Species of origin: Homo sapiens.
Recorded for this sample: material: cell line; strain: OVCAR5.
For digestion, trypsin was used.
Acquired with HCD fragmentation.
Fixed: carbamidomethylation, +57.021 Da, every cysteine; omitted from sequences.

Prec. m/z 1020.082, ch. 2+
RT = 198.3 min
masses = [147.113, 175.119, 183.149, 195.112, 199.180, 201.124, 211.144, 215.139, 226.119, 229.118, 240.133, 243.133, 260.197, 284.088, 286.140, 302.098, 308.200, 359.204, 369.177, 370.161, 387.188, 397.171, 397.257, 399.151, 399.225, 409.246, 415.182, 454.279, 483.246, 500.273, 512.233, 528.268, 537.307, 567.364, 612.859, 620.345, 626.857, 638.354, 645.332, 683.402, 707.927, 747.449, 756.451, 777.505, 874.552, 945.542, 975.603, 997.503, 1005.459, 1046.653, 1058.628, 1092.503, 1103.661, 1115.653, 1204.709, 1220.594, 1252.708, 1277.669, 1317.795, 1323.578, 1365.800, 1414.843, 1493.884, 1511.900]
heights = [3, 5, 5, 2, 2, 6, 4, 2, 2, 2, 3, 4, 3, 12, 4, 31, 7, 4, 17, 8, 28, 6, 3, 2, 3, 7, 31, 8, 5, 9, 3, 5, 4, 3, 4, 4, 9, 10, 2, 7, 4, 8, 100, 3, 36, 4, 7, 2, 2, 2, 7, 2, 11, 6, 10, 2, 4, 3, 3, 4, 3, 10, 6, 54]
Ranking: {"EGDIIPPLTGATPPLIGHLK": "firm, 99%"}
PTMs: none; Elemental formula: C94H155N23O27; Bond coverage: 15 of 19; Taxon: Homo sapiens; Neutral mass: 2038.149 Da; Order not shown by the fragments: E1-D3, G10-A11, P14-L15
Fragment annotation:
147.113: y_1
183.149: IP-28 internal
195.112: PP internal
201.124: DI-28 internal
211.144: IP internal
215.139: LT internal
229.118: DI internal
260.197: y_2
284.088: b_3-18
286.140: GDI internal
302.098: b_3
308.200: IPP internal
387.188: a_4
397.171: b_4-18
397.257: y_3
399.225: GDII internal
409.246: PPLT internal
415.182: b_4
454.279: y_4
500.273: a_5
528.268: b_5
537.307: PPLTGA internal
567.364: y_5
707.927: y_14^2+
747.449: y_15-18^2+
756.451: y_15^2+
777.505: y_7
874.552: y_8
975.603: y_9
1103.661: y_11
1204.709: y_12
1317.795: y_13
1414.843: y_14
1493.884: y_15-18
1511.900: y_15